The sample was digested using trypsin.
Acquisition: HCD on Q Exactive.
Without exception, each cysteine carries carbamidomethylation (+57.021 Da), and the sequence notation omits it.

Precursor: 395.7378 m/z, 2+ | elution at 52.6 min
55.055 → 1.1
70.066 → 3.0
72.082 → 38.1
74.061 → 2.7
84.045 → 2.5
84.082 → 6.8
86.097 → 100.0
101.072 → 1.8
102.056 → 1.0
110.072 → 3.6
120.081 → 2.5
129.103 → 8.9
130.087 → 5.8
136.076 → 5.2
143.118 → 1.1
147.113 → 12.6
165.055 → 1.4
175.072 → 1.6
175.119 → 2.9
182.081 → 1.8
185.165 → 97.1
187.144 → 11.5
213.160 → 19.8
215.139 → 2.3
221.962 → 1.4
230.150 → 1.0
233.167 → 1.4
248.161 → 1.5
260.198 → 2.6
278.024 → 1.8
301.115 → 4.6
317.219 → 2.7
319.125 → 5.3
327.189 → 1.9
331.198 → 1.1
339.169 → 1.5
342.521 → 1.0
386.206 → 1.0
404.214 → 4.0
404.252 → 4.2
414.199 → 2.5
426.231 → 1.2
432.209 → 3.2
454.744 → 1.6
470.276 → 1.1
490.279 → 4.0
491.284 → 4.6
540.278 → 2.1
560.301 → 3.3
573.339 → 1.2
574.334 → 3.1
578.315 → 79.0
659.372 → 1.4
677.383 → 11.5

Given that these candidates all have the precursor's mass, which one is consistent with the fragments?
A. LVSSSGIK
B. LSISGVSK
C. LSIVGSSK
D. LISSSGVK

Result: A, LVSSSGIK. Per candidate, the matched b and y ions number 8 for A, 2 for B, 2 for C and 2 for D.

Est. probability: 99%
Assigned peaks: 147.113 [y1], 260.198 [y2], 317.219 [y3], 404.252 [y4], 491.284 [y5], 578.315 [y6], 677.383 [y7], 213.160 [b2], 129.103 [y1-H2O], 130.087 [y1-NH3], 560.301 [y6-H2O], 659.372 [y7-H2O], 185.165 [a2], 175.072 [int SS], 319.125 [int SSSG], 72.082 [imm V], 84.082 [imm K-NH3], 86.097 [imm L/I]